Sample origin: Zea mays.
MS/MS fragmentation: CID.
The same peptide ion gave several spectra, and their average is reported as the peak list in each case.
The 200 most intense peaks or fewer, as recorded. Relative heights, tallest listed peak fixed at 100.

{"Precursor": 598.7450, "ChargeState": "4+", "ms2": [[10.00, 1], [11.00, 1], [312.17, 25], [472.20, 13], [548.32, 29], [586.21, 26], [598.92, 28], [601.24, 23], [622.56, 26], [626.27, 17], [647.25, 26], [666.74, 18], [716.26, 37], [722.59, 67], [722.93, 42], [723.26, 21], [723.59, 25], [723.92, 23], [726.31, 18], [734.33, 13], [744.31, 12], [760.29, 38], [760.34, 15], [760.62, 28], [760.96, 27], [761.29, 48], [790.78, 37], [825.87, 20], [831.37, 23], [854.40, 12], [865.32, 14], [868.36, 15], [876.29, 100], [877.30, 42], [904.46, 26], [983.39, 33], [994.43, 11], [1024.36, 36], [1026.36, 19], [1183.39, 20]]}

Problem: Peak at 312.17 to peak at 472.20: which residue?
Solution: gap=160.03; residue=cysteine (C) with carbamidomethylation; residue mass=160.03

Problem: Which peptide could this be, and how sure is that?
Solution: LLDEGHFSYFC[+57.0215]FC[+57.0215]DEC[+57.0215]HR, probability 99%

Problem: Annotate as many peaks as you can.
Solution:
312.17	y(2)
472.20	y(3)
601.24	y(4)
716.26	y(5)
722.59	y(16)³⁺
722.93	y(16)³⁺ iso1
723.26	y(16)³⁺ iso2
723.59	y(16)³⁺ iso3
760.29	y(17)³⁺
760.62	y(17)³⁺ iso1
760.96	y(17)³⁺ iso2
761.29	y(17)³⁺ iso3
790.78	y(11)²⁺
876.29	y(6)
877.30	y(6) iso1
1183.39	y(8)